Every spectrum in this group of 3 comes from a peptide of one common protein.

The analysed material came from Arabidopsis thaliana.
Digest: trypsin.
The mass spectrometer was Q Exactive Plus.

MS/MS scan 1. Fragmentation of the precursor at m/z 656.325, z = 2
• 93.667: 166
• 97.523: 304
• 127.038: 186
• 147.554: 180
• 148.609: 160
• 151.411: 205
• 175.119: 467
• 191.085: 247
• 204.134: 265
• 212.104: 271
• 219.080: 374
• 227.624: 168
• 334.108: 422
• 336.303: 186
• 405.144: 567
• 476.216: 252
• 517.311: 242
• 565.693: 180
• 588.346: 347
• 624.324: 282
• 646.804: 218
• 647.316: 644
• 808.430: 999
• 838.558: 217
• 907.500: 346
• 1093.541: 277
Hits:
#1 M[Oxidation]ADAVGYAGQKGK (confidence 99%)
Annotated peaks: a2 191.085 | y2 204.134 | b2 219.080 | b3 334.108 | b4 405.144 | y5 517.311 | y6 588.346 | parent-CH4SO(2+) 624.324 | parent-H2O(2+) 647.316 | y8 808.430 | y9 907.500

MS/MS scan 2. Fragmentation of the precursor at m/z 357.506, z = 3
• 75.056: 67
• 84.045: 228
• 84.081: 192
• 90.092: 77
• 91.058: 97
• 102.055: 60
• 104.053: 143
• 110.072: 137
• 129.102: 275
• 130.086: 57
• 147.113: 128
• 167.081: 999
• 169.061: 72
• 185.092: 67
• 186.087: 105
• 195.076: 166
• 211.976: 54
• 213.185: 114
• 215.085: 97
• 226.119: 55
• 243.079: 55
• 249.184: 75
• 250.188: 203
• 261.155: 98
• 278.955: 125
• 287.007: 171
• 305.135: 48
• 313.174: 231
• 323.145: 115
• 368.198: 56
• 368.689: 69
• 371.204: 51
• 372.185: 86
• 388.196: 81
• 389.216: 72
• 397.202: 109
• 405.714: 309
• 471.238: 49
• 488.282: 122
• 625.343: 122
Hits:
#1 EMGQHVQNK (confidence 99%)
Annotated peaks: immonium E-H2O 84.045 | immonium K-NH3 84.081 | a1 102.055 | immonium M 104.053 | immonium H 110.072 | y1-H2O 129.102 | y1-NH3 130.086 | y1 147.113 | b2-H2O 243.079 | y2 261.155 | y5(2+) 313.174 | GQH internal 323.145 | y6-NH3(2+) 368.689 | y3-H2O 371.204 | y3-NH3 372.185 | y3 389.216 | y7-NH3(2+) 397.202 | y7(2+) 405.714 | y8(2+) 471.238 | y4 488.282 | y5 625.343

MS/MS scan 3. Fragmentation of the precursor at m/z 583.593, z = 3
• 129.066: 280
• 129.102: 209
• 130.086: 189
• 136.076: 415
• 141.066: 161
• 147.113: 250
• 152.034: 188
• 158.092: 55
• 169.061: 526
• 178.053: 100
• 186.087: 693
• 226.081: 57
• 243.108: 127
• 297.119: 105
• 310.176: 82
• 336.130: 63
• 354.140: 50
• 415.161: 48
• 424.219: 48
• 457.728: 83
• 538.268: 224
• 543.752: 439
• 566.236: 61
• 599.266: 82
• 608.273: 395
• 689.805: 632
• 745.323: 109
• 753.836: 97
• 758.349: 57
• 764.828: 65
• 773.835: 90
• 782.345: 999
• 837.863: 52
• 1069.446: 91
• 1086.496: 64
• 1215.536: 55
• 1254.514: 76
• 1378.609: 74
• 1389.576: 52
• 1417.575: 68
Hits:
#1 GQGQYEGDRGYGGGGYK (confidence 99%)
Annotated peaks: y1-H2O 129.102 | y1-NH3 130.086 | immonium Y 136.076 | y1 147.113 | a2 158.092 | b2-NH3 169.061 | b2 186.087 | b3-NH3 226.081 | b3 243.108 | y2 310.176 | b4-NH3 354.140 | y4 424.219 | y9(2+) 457.728 | y6 538.268 | y11(2+) 543.752 | y12-H2O(2+) 599.266 | y12(2+) 608.273 | y13(2+) 689.805 | y14-NH3(2+) 745.323 | y14(2+) 753.836 | y8 758.349 | y15-NH3(2+) 773.835 | y15(2+) 782.345 | y16-NH3(2+) 837.863 | y11 1086.496 | y12 1215.536 | y13 1378.609

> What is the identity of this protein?
Oleosin 21.2 kDa (At5g40420, Q39165).

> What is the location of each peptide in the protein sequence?
GQGQYEGDRGYGGGGYK (25-41), MADAVGYAGQKGK (149-161), EMGQHVQNK (162-170).

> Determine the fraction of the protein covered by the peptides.
covered=39; length=199 residues; coverage=20%